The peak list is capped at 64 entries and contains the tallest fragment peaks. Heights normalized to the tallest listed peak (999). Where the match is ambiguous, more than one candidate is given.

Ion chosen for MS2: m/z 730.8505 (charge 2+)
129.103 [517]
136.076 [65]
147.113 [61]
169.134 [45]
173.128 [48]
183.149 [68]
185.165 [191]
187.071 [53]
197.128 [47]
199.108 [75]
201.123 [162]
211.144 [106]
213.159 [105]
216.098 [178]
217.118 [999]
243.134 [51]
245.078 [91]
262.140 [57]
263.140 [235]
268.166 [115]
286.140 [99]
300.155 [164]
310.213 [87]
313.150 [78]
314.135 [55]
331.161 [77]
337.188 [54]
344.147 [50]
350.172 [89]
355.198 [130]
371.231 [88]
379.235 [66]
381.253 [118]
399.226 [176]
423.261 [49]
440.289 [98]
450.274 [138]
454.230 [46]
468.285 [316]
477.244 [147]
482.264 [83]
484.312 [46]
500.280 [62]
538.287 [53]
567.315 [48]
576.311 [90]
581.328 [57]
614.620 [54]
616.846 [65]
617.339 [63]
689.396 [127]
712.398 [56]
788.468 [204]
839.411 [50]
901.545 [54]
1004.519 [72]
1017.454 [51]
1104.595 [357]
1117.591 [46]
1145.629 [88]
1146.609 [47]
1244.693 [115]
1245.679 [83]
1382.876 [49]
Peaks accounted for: a2 (185.165), y2-H2O (199.108), b2 (213.159), y2 (217.118), int VGE (286.140), int GEL (300.155), y3-H2O (313.150), y3-NH3 (314.135), y3 (331.161), a4 (371.231), b4 (399.226), b8-H2O (839.411), b9 (1017.454)
Putative peptide: LVGELEDTC[Carbamidomethyl]INPT (0.90)
Modifications: carbamidomethylation on C9 | Molecular formula: C61H101N15O24S | Precursor error: -0.0 ppm | Matched intensity: 30% | Bond coverage: 5 of 12 | Precursor neutral mass: 1459.686 Da | Cleavage: one end was not made by the enzyme | Order not fixed by the main ion series: L1-V2, G3-E4, L5-C9, P12-T13

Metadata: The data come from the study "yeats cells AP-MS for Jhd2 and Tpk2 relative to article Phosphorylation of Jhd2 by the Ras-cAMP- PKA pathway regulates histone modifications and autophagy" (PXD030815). The sample comes from Saccharomyces cerevisiae. Conditions of this sample: material: affinity-purified protein complexes from cell lysate; medium: YPD rich medium; time: grown to OD600 1.0; extract: anti-FLAG or IgG bead affinity purification, on-bead trypsin digest. enzyme=trypsin. Setup: Q Exactive HF, HCD.